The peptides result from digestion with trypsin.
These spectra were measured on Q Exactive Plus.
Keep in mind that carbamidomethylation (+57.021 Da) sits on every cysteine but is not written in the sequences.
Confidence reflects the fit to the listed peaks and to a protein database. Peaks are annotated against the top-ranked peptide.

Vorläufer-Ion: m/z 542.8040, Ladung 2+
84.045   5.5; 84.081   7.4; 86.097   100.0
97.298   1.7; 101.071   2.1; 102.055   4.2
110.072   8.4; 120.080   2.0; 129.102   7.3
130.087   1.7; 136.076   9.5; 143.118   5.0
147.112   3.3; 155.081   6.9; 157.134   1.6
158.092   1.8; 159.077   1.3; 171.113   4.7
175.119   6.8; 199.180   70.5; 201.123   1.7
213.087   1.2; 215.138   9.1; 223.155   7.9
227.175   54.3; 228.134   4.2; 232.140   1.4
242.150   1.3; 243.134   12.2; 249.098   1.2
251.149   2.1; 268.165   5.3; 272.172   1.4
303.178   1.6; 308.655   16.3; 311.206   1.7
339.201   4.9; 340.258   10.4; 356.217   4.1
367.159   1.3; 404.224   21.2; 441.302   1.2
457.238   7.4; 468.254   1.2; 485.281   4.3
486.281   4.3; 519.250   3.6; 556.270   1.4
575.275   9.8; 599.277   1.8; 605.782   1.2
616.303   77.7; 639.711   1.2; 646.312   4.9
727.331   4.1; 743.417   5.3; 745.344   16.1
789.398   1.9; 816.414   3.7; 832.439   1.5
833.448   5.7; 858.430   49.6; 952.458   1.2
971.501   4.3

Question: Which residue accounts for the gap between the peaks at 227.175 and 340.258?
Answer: Peak-to-peak difference 113.083; matches leucine or isoleucine (L/I), residue mass 113.084.

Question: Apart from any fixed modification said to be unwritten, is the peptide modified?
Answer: None to report.

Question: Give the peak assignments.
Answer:
ion	m/z
y1 +R	175.119
y2 +G	232.140
y4 +AT	404.224
y5 +D	519.250
y6 +P	616.303
y6^2	308.655
y7 +E	745.344
y8 +L	858.430
b2 +II	227.175
b3 +L	340.258
y1-NH3	158.092
y6-NH3	599.277
y7-H2O	727.331
a2	199.180
internal-TG	159.077
internal-PD	213.087
internal-LE-CO	215.138
internal-LE	243.134
internal-ILE	356.217
immonium E-H2O	84.045
immonium L/I	86.097
immonium E	102.055

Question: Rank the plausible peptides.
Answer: IILEPDATGR
Probability correct: 0.99
Competing matches: none close

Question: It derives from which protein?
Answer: Strictosidine synthase subfamily protein (TGGT1_289580, S7UPV6), residues 225 to 234.